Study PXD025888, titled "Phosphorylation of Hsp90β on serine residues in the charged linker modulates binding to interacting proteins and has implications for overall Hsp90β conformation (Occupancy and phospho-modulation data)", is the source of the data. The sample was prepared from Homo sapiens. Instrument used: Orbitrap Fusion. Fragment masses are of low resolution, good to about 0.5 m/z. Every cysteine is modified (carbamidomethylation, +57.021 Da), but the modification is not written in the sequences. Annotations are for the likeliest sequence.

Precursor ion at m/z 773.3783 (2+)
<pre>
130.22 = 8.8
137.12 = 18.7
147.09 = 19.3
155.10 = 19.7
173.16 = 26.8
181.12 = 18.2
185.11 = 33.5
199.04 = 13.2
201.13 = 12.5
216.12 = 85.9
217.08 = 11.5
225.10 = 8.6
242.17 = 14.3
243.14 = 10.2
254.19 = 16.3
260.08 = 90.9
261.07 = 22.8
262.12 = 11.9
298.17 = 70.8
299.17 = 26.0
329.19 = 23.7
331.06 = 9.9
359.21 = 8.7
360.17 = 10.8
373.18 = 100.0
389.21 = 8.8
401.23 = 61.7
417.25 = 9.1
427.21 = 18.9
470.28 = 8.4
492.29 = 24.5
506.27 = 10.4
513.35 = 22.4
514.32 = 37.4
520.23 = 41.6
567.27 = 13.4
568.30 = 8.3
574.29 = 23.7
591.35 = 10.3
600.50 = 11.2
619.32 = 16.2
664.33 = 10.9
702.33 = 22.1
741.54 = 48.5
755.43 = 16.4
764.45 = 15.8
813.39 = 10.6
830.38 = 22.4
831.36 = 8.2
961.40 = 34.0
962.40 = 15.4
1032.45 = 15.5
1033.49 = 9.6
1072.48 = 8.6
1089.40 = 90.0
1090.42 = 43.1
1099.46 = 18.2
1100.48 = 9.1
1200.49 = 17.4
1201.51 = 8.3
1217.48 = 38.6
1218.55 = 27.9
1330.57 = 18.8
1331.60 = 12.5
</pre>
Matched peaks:
y1+: 185.11
b2-NH3+: 199.04
b2+: 216.12
b3+: 329.19
y3+: 427.21
b5+: 514.32
b6-H2O+: 567.27
y4+: 574.29
y5+: 702.33
precursor-H2O++: 764.45
y6-NH3+: 813.39
y6+: 830.38
y6+ isotope: 831.36
y7+: 961.40
y7+ isotope: 962.40
y8+: 1032.45
y8+ isotope: 1033.49
y9-NH3+: 1072.48
y9+: 1089.40
y9+ isotope: 1090.42
y10-NH3+: 1200.49
y10-NH3+ isotope: 1201.51
y10+: 1217.48
y10+ isotope: 1218.55
y11+: 1330.57
y11+ isotope: 1331.60
Assignment: SQLQGAMQQFNQR(+10)
Probability: 99%
Elemental formula: C57[13C]6H102N18[15N]4O21S
Protein match: E3 ubiquitin-protein ligase Itchy homolog (ITCH, Q96J02)
Position in protein: 405-417
Organism: Homo sapiens
Observed mass: 1544.742 Da